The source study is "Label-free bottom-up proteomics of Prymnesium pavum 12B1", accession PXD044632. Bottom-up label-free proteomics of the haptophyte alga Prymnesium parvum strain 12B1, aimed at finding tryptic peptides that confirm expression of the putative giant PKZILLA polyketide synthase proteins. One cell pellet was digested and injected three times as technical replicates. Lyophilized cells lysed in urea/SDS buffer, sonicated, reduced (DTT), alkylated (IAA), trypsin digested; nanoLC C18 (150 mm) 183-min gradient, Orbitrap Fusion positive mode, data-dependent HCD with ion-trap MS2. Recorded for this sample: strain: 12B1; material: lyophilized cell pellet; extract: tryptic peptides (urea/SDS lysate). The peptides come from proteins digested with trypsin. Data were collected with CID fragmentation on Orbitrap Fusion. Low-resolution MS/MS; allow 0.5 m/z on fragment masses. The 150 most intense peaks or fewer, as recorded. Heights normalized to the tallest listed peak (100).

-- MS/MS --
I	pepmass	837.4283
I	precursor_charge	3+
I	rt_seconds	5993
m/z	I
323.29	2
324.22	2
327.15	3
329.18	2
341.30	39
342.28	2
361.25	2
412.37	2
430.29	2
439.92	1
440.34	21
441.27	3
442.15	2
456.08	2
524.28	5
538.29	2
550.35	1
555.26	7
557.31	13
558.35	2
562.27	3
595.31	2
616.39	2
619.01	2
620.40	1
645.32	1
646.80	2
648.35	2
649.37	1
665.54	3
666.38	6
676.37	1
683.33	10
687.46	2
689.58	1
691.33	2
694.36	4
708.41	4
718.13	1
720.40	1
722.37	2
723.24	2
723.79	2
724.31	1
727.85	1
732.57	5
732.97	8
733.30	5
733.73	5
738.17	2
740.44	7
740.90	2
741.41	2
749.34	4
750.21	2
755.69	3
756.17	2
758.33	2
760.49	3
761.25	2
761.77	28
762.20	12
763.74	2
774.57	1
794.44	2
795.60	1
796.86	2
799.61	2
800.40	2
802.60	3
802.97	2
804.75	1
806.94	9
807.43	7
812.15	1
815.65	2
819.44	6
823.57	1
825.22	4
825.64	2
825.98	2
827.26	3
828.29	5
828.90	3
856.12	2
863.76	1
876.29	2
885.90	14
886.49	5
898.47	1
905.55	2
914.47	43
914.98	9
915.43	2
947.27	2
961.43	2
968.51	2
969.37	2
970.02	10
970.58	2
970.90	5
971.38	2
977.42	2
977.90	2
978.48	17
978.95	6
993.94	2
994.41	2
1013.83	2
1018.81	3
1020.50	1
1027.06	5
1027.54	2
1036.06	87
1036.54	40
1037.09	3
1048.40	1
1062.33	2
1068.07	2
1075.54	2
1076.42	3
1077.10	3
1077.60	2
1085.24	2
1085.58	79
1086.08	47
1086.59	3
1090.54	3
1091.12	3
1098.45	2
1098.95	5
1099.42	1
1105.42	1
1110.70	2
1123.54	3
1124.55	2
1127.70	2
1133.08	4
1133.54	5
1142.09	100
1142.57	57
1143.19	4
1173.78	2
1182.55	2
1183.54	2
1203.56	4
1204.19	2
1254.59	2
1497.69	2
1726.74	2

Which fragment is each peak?
b3-NH3 324.22, b3 341.30, b4 440.34, b4 isotope 441.27, b5 555.26, y5 557.31, y5 isotope 558.35, b6-NH3 666.38, b6 683.33, y13++ 749.34, y21+++ 761.77, y14++ 806.94, y7 807.43, b8 827.26, y16++ 885.90, y17++ 914.47, y18++ 978.48, y19++ 1036.06, y9 1036.54, y20++ 1085.58, b20++ 1090.54, y10 1123.54, y10 isotope 1124.55, y21++ 1142.09, b22++ 1182.55

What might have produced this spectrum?
NILVDQGSADNFLSTQLHPEALK
How sure: 99%
Could also be: nothing close